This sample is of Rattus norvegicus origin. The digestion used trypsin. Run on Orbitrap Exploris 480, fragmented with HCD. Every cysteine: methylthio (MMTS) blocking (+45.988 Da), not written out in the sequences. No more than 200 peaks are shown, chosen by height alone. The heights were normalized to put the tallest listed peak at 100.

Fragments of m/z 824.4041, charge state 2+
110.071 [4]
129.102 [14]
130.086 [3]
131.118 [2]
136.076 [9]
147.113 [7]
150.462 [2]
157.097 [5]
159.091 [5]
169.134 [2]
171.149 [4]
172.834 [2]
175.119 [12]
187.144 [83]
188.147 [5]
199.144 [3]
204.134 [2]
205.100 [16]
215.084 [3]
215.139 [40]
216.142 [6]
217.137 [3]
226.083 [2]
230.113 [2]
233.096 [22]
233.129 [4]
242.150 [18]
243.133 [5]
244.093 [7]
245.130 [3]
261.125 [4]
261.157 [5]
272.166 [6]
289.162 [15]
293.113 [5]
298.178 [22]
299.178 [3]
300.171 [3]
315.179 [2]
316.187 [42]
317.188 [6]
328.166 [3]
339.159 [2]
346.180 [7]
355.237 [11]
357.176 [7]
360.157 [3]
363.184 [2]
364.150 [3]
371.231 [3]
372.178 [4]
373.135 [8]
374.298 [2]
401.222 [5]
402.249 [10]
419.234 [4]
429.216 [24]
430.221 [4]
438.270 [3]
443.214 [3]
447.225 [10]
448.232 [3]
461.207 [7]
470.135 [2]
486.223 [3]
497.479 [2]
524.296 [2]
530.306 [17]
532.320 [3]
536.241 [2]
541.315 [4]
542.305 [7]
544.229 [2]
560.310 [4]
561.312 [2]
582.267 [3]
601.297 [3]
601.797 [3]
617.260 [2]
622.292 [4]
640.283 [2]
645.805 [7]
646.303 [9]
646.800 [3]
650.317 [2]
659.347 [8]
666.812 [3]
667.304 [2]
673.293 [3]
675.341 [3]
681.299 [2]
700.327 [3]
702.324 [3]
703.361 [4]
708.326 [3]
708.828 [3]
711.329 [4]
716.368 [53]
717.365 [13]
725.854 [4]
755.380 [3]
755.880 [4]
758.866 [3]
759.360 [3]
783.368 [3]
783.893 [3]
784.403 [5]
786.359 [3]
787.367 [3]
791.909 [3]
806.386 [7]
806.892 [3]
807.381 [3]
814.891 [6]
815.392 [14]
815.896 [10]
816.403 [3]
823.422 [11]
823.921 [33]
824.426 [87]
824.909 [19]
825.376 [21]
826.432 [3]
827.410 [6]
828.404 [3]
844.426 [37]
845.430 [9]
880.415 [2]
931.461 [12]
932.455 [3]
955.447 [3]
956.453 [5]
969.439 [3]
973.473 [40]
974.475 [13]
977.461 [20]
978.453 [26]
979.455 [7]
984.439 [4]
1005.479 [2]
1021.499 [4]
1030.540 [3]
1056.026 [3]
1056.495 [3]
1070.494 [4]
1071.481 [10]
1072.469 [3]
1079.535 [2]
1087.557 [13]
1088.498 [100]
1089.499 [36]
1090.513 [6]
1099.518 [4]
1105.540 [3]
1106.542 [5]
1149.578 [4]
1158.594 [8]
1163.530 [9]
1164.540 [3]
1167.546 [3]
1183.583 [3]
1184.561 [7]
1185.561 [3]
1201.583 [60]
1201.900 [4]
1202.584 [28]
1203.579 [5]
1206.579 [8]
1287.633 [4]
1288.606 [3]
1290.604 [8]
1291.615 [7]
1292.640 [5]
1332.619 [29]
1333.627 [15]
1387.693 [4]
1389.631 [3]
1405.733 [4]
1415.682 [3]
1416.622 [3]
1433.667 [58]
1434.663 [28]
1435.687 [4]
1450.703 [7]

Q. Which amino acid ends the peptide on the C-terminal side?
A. Arginine (R)

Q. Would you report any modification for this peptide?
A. Negative.

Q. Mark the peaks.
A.
- y1 +R, 175.12
- y2 +N, 289.16
- y3 +L, 402.25
- y4 +Q, 530.31
- y5 +E, 659.35
- y6 +G, 716.37
- y7 +Q, 844.43
- y8 +E, 973.47
- y9 +D, 1088.50
- y10 +L, 1201.58
- y10^2+, 601.30
- y11 +M, 1332.62
- y11^2+, 666.81
- y12 +T, 1433.67
- b2 +TI, 215.14
- b3 +T, 316.19
- b4 +M, 447.23
- b5 +L, 560.31
- b6 +D, 675.34
- y9-H2O, 1070.49
- y9-NH3^2+, 536.24
- y10-NH3, 1184.56
- y12-H2O^2+, 708.33
- y12-NH3^2+, 708.83
- b3-H2O, 298.18
- b4-H2O, 429.22
- b5-H2O, 542.31
- a2, 187.14
- a4, 419.23
- a5, 532.32
- precursor-H2O^2+, 815.39
- int(TM-CO), 205.10
- int(TM-H2O), 215.08
- int(ML-CO), 217.14
- int(TM), 233.10
- int(QL), 242.15
- int(ML), 245.13
- int(ITM-H2O), 328.17
- int(ITM), 346.18
- int(MLD), 360.16
- int(DEQ), 373.14
- int(TMLD), 461.21
- int(LDEQ), 486.22
- a2 isotope, 188.15
- b2 isotope, 216.14
- b3-H2O isotope, 299.18
- b3 isotope, 317.19
- b4-H2O isotope, 430.22
- b4 isotope, 448.23
- b5 isotope, 561.31
- y10^2+ isotope, 601.80
- y6 isotope, 717.37
- precursor-H2O^2+ isotope, 815.90
- precursor-H2O^2+ 2nd isotope, 816.40
- y7 isotope, 845.43
- y8 isotope, 974.48
- y9 isotope, 1089.50
- y10-NH3 isotope, 1185.56
- y10 isotope, 1202.58
- y10 2nd isotope, 1203.58
- y11 isotope, 1333.63
- y12 isotope, 1434.66

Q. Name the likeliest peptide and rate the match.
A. TITMLDEQGEQLNR - 99%
Likely also present: VVYEAGVFDVTAGHGK/2 at m/z 824.92, with y1 147.11, b2 199.14, y2 204.13, y9 931.46, b10 1079.54, y11 1087.56, y12 1158.59, y13 1287.63, y14 1450.70